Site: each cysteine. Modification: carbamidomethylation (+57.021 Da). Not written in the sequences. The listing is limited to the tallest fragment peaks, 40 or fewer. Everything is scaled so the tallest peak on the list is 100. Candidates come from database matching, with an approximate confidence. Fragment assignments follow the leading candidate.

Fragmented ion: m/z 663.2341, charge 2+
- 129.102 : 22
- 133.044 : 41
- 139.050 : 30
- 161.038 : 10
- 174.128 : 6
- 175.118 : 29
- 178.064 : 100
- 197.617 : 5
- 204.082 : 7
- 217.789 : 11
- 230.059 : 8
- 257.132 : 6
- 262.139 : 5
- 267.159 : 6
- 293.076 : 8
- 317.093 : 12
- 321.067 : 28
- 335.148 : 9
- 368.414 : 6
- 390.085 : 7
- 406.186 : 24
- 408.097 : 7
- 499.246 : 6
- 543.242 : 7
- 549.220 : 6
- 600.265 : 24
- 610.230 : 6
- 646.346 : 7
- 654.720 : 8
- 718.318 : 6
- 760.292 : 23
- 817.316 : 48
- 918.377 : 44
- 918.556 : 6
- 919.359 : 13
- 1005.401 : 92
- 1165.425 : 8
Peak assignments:
175.118 y1+ +R
335.148 y2+ +C
406.186 y3+ +A
543.242 y4+ +H
600.265 y5+ +G
760.292 y6+ +C
817.316 y7+ +G
1005.401 y9+ +ST
1165.425 y10+ +C
321.067 b2+ +CC
408.097 b3+ +S
390.085 b3-H2O+
133.044 a1+
293.076 a2+
654.720 parent-NH3++
Possible identities:
  CCSTGCGHACR	0.99
Modified residues: only the fixed ones
Explained intensity: 53%
Bond coverage: 10 of 10
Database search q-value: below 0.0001
Protein match: WAP four-disulfide core domain protein 3 (Wfdc3, Q14AE4)
Residues: 48-58
Species: Mus musculus
Observed mass: 1324.454 Da
Order not shown by the fragments: none

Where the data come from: Species sampled: Mus musculus. Digested with trypsin. Spectra were acquired by HCD fragmentation; the instrument was Q Exactive.